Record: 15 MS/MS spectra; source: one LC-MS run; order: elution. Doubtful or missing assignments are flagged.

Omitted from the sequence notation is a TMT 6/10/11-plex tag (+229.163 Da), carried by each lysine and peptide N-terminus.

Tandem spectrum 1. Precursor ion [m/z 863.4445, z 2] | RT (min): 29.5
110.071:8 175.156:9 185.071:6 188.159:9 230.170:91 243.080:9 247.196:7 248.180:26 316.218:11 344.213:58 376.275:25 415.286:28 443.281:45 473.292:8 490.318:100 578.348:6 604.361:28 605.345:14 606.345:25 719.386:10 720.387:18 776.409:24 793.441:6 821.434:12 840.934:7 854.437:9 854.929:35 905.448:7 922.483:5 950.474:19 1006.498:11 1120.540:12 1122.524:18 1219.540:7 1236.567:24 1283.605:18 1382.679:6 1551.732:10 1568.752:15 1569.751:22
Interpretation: NVYNTEGNN[Deamidated]NK
Confidence: 55%
Alternative assignments: NVYNTEGN[Deamidated]NNK (confidence 40%)
Peak assignments, taking the likeliest candidate: y(1) +K (376.275) | y(2) +N (490.318) | y(3) +N[Deamidated] (605.345) | y(4) +N (719.386) | y(5) +G (776.409) | y(6) +E (905.448) | y(7) +T (1006.498) | y(8) +N (1120.540) | y(9) +Y (1283.605) | y(10) +V (1382.679) | b(1) +N (344.213) | b(2) +V (443.281) | b(3) +Y (606.345) | b(4) +N (720.387) | b(5) +T (821.434) | b(6) +E (950.474) | b(9) +GNN[Deamidated] (1236.567) | y(2)-NH3 (473.292) | b(9)-NH3 (1219.540) | a(1) (316.218) | a(2) (415.286) | a(3) (578.348) | a(5) (793.441) | a(6) (922.483) | parent-H2O++ (854.437) | parent-NH3++ (854.929) | tag ion (230.170)

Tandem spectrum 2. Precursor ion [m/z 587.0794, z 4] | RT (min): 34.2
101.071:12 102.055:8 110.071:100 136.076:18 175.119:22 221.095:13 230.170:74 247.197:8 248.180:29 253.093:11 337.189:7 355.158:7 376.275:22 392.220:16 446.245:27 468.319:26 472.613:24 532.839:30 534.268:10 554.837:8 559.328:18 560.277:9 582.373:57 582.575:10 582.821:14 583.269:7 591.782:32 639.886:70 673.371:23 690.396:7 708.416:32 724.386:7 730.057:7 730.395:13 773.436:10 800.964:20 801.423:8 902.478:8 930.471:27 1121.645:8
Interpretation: SELNQQ[Deamidated]HDVETTKK
Confidence: 90%
Alternative assignments: SELNQ[Deamidated]QHDVETTKK (confidence 5%)
Precursor error: +1.8 ppm; Explained intensity: 77%; Backbone bonds with an ion: 10 of 13
Peak assignments, taking the likeliest candidate: y(1) +K (376.275) | y(4)++ +TTK (468.319) | y(5)++ +E (532.839) | y(6)++ +V (582.373) | y(7)++ +D (639.886) | y(8)++ +H (708.416) | y(8)+++ (472.613) | b(2) +SE (446.245) | b(3) +L (559.328) | b(4) +N (673.371) | b(5) +Q (801.423) | b(6) +Q[Deamidated] (930.471) | b(7)++ +H (534.268) | b(8)++ +D (591.782) | b(8)-NH3++ (583.269) | a(5) (773.436) | a(6) (902.478) | parent-H2O++++ (582.575) | parent-NH3++++ (582.821) | int HD (253.093) | imm. Q (101.071) | imm. E (102.055) | imm. H (110.071) | tag ion (230.170)

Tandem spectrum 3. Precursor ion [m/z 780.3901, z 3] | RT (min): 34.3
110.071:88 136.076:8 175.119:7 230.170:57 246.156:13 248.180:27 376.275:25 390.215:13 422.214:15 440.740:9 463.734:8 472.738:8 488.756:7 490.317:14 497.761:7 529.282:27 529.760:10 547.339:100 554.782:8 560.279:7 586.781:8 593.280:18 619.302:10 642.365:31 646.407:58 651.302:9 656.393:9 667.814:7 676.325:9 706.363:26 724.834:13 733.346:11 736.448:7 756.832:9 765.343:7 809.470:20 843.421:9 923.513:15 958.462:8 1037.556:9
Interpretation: M[Oxidation]SEIHTNNENNYVGNK picked at isotope +1
Confidence: 99%
Explained intensity: 77%; Backbone bonds with an ion: 13 of 15
Peak assignments: y(1) +K (376.275) | y(2) +N (490.317) | y(3) +G (547.339) | y(4) +V (646.407) | y(5) +Y (809.470) | y(6) +N (923.513) | y(7) +N (1037.556) | b(3) +M[Oxidation]SE (593.280) | b(4) +I (706.363) | b(5) +H (843.421) | b(5)++ (422.214) | b(6)++ +T (472.738) | b(7)++ +N (529.760) | b(8)++ +N (586.781) | b(9)++ +E (651.302) | b(11)++ +NN (765.343) | b(3)-CH4SO (529.282) | b(4)-CH4SO (642.365) | b(6)-H2O++ (463.734) | b(11)-NH3++ (756.832) | imm. H (110.071) | imm. Y (136.076) | tag ion (230.170)

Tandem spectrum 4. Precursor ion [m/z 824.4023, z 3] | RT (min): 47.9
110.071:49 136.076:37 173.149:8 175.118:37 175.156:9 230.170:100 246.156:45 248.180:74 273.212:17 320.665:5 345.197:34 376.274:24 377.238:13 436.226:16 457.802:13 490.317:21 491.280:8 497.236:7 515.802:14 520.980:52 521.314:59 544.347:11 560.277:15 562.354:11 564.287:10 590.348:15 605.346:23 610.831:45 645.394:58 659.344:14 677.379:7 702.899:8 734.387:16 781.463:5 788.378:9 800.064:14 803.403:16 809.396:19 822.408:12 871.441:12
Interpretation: GNFM[Oxidation]NTTYVNNVHEN[Deamidated]NK
Confidence: 50%
Peak assignments: y(1) +K (376.274) | y(2) +N (490.317) | y(3) +N[Deamidated] (605.346) | y(4) +E (734.387) | y(5) +H (871.441) | y(5)++ (436.226) | imm. H (110.071) | imm. Y (136.076) | tag ion (230.170)

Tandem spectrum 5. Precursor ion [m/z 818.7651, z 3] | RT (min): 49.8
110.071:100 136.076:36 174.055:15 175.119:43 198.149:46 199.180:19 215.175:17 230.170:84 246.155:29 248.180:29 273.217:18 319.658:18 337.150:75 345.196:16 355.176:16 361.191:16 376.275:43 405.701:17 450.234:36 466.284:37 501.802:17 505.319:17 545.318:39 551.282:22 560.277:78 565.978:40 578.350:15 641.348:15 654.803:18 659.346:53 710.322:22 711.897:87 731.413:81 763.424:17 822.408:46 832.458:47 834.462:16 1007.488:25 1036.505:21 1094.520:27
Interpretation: KNTEASVNN[Deamidated]NVEENYLR picked at isotope +1
Confidence: 55%
Alternative assignments: KNTEASVNNNVEENYLR picked at isotope +2 (confidence 10%); KNTEASVN[Deamidated]NNVEENYLR picked at isotope +1 (confidence 10%)
Peak assignments, taking the likeliest candidate: y(1) +R (175.119) | y(8) (1036.505) | b(4)++ (466.284) | b(5)++ +A (501.802) | b(6)++ +S (545.318) | imm. Y (136.076) | tag ion (230.170)

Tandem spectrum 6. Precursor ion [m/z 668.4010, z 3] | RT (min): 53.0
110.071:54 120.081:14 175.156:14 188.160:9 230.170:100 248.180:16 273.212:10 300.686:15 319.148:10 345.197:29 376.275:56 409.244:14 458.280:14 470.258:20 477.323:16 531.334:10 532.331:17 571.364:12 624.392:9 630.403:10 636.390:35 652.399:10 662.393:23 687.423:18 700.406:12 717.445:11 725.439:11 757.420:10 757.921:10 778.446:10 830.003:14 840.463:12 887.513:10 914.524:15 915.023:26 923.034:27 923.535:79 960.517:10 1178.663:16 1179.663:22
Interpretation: DIIENNKNNIK picked at isotope +1
Confidence: 70%
Alternative assignments: DIIEN[Deamidated]NKNNIK (confidence 15%); DIIENN[Deamidated]KNNIK (confidence 15%)
Peak assignments, taking the likeliest candidate: y(1) +K (376.275) | y(4) +NNI (717.445) | b(1) +D (345.197) | b(2) +I (458.280) | b(3) +I (571.364) | b(4) +E (700.406) | b(9)++ (757.420) | parent-NH3+++ (662.393) | int IIEN (470.258) | tag ion (230.170) | b(9)++ isotope (757.921)

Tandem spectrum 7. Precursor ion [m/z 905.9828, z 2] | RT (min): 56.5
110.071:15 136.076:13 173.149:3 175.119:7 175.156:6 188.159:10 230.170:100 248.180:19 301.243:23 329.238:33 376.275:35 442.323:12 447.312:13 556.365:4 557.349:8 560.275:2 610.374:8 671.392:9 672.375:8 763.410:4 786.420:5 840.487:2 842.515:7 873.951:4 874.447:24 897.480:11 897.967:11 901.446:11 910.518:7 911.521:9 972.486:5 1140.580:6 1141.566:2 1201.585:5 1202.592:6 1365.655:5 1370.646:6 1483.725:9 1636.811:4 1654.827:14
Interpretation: VINDN[Deamidated]DATQYAK
Confidence: 85%
Alternative assignments: VIN[Deamidated]DNDATQYAK (confidence 10%)
Precursor error: -0.2 ppm; Explained intensity: 61%; Backbone bonds with an ion: 10 of 11
Peak assignments, taking the likeliest candidate: y(1) +K (376.275) | y(2) +A (447.312) | y(3) +Y (610.374) | y(6) +ATQ (910.518) | y(8) +N[Deamidated]D (1140.580) | b(1) +V (329.238) | b(2) +I (442.323) | b(3) +N (556.365) | b(4) +D (671.392) | b(5) +N[Deamidated] (786.420) | b(6) +D (901.446) | b(7) +A (972.486) | b(9) +TQ (1201.585) | a(1) (301.243) | imm. Y (136.076) | tag ion (230.170) | b(9) isotope (1202.592)

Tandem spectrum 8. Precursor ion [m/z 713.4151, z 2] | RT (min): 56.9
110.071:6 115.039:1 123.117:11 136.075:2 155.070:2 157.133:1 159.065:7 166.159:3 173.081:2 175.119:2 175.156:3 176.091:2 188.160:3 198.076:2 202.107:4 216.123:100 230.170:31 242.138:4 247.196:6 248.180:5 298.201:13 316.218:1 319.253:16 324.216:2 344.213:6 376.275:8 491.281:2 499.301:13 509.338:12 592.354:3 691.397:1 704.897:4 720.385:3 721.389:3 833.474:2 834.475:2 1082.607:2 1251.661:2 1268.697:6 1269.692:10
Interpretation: NFTQISEK picked at isotope +1
Confidence: 70%
Peak assignments: y(1) +K (376.275) | y(3) +SE (592.354) | b(1) +N (344.213) | b(2) +F (491.281) | b(4) +TQ (720.385) | b(5) +I (833.474) | a(1) (316.218) | tag ion (230.170) | b(4) isotope (721.389) | b(5) isotope (834.475)

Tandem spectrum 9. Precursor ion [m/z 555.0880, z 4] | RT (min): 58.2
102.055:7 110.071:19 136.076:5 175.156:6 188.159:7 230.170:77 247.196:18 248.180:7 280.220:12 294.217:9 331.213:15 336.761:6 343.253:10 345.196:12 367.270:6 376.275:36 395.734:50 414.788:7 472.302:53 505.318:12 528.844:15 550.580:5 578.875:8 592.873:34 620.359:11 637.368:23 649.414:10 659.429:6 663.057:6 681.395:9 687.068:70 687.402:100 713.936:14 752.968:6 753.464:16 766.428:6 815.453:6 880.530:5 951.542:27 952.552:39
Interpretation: KLQDLQLEEREK picked at isotope +1
Confidence: 99%
Explained intensity: 47%; Backbone bonds with an ion: 10 of 11
Peak assignments: y(1) +K (376.275) | y(2) +E (505.318) | y(3)++ +R (331.213) | y(4)++ +E (395.734) | y(8)++ (637.368) | y(11)++ +LQD (815.453) | b(1)++ +K (294.217) | b(3)++ +LQ (414.788) | b(4)++ +D (472.302) | b(5)++ +L (528.844) | b(6)++ +Q (592.873) | b(7)++ +L (649.414) | b(8)++ +E (713.936) | parent-NH3++++ (550.580) | imm. E (102.055) | tag ion (230.170)

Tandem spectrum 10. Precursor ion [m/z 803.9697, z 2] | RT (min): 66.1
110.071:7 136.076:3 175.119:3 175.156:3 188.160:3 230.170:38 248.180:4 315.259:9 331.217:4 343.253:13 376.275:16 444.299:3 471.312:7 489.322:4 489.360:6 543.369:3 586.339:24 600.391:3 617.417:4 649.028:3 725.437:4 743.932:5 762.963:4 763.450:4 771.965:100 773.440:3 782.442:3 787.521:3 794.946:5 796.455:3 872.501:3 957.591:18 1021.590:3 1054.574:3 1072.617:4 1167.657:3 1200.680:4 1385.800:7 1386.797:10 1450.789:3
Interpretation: IQN[Deamidated]GSM[Oxidation]IQLK
Confidence: 98%
Precursor error: +5.1 ppm; Explained intensity: 73%; Backbone bonds with an ion: 6 of 9
Peak assignments: y(1) +K (376.275) | y(2) +L (489.360) | y(3) +Q (617.417) | y(7) (1021.590) | b(1) +I (343.253) | b(2) +Q (471.312) | b(3) +N[Deamidated] (586.339) | y(3)-NH3 (600.391) | y(7)-CH4SO (957.591) | y(8)-CH4SO (1072.617) | y(9)-CH4SO (1200.680) | b(8)-CH4SO (1054.574) | b(9)-CH4SO (1167.657) | a(1) (315.259) | parent-CH4SO++ (771.965) | tag ion (230.170)

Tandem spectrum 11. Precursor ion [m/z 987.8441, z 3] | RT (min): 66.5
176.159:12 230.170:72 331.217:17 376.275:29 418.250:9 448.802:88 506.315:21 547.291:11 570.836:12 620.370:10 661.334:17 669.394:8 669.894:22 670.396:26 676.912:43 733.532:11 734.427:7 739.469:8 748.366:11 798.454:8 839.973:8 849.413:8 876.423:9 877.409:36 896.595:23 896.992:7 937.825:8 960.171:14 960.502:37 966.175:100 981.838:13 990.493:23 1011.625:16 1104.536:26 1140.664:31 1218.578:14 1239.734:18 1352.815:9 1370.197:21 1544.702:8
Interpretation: TSQ[Deamidated]NSELNNM[Oxidation]QDLVEDYKK picked at isotope +1
Confidence: 90%
Explained intensity: 79%; Backbone bonds with an ion: 18 of 18
Peak assignments: y(1) +K (376.275) | y(2) +K (733.532) | y(3) +Y (896.595) | y(3)++ (448.802) | y(4) +D (1011.625) | y(4)++ (506.315) | y(5) +E (1140.664) | y(5)++ (570.836) | y(6) +V (1239.734) | y(6)++ (620.370) | y(7) +L (1352.815) | y(7)++ (676.912) | y(8)++ +D (734.427) | y(9)++ +Q (798.454) | b(1) +T (331.217) | b(2) +S (418.250) | b(3) +Q[Deamidated] (547.291) | b(4) +N (661.334) | b(5) +S (748.366) | b(6) +E (877.409) | b(7) +L (990.493) | b(8) +N (1104.536) | b(9) +N (1218.578) | b(12)-CH4SO (1544.702) | a(6) (849.413) | parent-CH4SO+++ (966.175) | parent-NH3+++ (981.838) | tag ion (230.170)

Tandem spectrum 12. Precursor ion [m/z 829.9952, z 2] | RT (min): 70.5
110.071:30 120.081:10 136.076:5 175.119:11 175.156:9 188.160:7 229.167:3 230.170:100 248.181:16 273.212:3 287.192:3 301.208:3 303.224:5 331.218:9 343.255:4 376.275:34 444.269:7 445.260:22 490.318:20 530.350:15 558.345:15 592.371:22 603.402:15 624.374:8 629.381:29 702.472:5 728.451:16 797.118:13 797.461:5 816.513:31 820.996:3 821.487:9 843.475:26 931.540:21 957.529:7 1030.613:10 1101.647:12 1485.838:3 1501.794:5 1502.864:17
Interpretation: TNIAVN[Deamidated]NVLNK
Confidence: 99%
Precursor error: -0.6 ppm; Explained intensity: 67%; Backbone bonds with an ion: 10 of 10
Peak assignments: y(1) +K (376.275) | y(2) +N (490.318) | y(3) +L (603.402) | y(4) +V (702.472) | y(5) +N (816.513) | y(6) +N[Deamidated] (931.540) | y(7) +V (1030.613) | y(8) +A (1101.647) | b(1) +T (331.218) | b(2) +N (445.260) | b(3) +I (558.345) | b(4) +A (629.381) | b(5) +V (728.451) | b(6) +N[Deamidated] (843.475) | a(1) (303.224) | a(3) (530.350) | parent-H2O++ (820.996) | parent-NH3++ (821.487) | tag ion (230.170)

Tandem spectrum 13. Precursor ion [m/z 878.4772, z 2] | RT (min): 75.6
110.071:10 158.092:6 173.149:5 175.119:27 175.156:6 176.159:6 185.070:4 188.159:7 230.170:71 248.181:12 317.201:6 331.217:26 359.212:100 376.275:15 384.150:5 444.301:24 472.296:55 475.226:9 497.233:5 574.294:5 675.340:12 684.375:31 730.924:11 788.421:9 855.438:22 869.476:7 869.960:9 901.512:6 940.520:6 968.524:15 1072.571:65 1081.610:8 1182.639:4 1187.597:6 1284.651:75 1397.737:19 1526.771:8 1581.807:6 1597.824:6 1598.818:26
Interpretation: ELPDGNIITVGNER
Confidence: 99%
Precursor error: +1.9 ppm; Explained intensity: 82%; Backbone bonds with an ion: 10 of 13
Peak assignments: y(1) +R (175.119) | y(4) +GNE (475.226) | y(5) +V (574.294) | y(6) +T (675.340) | y(7) +I (788.421) | y(8) +I (901.512) | y(10) +GN (1072.571) | y(11) +D (1187.597) | y(12) +P (1284.651) | y(13) +L (1397.737) | b(1) +E (359.212) | b(2) +L (472.296) | b(4) +PD (684.375) | b(6) +GN (855.438) | b(7) +I (968.524) | b(8) +I (1081.610) | y(1)-NH3 (158.092) | a(1) (331.217) | a(2) (444.301) | parent-H2O++ (869.476) | parent-NH3++ (869.960) | int PDGN (384.150) | int PDGNI (497.233) | tag ion (230.170)

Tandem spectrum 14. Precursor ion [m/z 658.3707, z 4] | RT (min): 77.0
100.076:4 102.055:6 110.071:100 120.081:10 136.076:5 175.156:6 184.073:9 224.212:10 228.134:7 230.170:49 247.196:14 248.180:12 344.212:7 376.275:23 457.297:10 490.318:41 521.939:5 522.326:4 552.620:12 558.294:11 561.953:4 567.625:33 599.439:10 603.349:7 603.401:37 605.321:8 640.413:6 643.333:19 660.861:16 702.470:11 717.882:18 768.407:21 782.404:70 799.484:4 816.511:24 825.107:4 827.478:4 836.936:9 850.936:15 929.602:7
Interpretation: NIFDEKDNEHINVINK picked at isotope +1
Confidence: 99%
Explained intensity: 78%; Backbone bonds with an ion: 12 of 15
Peak assignments: y(1) +K (376.275) | y(2) +N (490.318) | y(3) +I (603.401) | y(4) +V (702.470) | y(5) +N (816.511) | y(6) +I (929.602) | b(1) +N (344.212) | b(2) +I (457.297) | b(6)++ (603.349) | b(7)++ +D (660.861) | b(8)++ +N (717.882) | b(9)++ +E (782.404) | b(10)++ +H (850.936) | b(10)+++ (567.625) | b(11)+++ +I (605.321) | b(12)+++ +N (643.333) | y(5)-NH3 (799.484) | int IN (228.134) | imm. E (102.055) | imm. H (110.071) | imm. F (120.081) | tag ion (230.170)

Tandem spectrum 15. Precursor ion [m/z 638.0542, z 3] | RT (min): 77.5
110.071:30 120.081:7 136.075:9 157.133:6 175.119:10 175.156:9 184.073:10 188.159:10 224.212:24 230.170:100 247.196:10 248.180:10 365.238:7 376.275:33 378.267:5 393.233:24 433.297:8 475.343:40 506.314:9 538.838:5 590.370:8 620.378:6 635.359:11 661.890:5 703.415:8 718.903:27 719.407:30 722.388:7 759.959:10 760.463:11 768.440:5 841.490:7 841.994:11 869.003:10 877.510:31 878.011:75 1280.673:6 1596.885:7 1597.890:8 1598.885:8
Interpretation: YIESIKEDVK picked at isotope +1
Confidence: 99%
Explained intensity: 52%; Backbone bonds with an ion: 9 of 9
Peak assignments: y(1) +K (376.275) | y(2) +V (475.343) | y(3) +D (590.370) | y(4) +E (719.407) | y(5)++ +K (538.838) | y(8)++ +ESI (703.415) | y(9)++ +I (759.959) | b(1) +Y (393.233) | b(2) +I (506.314) | b(3) +E (635.359) | b(4) +S (722.388) | b(8)++ (718.903) | b(9)++ +V (768.440) | a(1) (365.238) | imm. Y (136.075) | tag ion (230.170) | y(9)++ isotope (760.463)

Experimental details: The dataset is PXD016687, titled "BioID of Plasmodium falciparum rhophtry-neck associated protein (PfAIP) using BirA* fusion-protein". The sample material stems from Plasmodium falciparum. Conditions of this sample: material: schizont-infected erythrocytes; genotype: PfAIP-2xFKBP-GFP with mCherry-FRB-BirA* ligase; extract: streptavidin enrichment of biotinylated proteins; method: TMT labelling, nanoLC-MS/MS Q Exactive Plus, positive DDA; mixed samples: rapalog-treated and untreated. Proteolytic enzyme: trypsin.